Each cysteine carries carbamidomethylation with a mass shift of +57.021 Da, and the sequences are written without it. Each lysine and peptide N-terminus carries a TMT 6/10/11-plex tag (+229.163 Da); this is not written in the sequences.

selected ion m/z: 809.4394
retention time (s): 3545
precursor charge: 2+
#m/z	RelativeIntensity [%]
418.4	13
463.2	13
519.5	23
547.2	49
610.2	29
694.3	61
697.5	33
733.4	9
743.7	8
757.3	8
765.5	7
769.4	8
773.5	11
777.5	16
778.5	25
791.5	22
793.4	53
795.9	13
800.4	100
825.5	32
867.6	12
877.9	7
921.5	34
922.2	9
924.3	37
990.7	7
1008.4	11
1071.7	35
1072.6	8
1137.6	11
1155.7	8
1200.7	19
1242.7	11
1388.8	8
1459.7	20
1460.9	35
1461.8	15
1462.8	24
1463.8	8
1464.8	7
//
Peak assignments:
y2+ +SK: 463.2
y3+ +F: 610.2
y4+ +S: 697.5
y5+ +Q: 825.5
y6+ +V: 924.3
y7+ +F: 1071.7
y8+ +E: 1200.7
b2+ +GM: 418.4
b3+ +E: 547.2
b4+ +F: 694.3
b5+ +V: 793.4
b6+ +Q: 921.5
b7+ +S: 1008.4
b8+ +F: 1155.7
b9+ +S: 1242.7
b7-H2O+: 990.7
b8-H2O+: 1137.6
a3+: 519.5
a5+: 765.5
prec-H2O++: 800.4
y7+ isotope: 1072.6
Candidates, best first:
* GMEFVQSFSK, 99%
Modifications: only the fixed ones
Theoretical neutral mass: 1616.8638 Da
Share of listed intensity explained: 69%
Bond coverage: 8 of 9
Neutral mass: 1616.864 Da
Residues whose order the peaks leave open: G1-M2

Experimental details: The study covers Homo sapiens and Mus musculus. enzyme=trypsin. The experiment used CID for fragmentation. Low-resolution MS/MS; allow 0.5 m/z on fragment masses.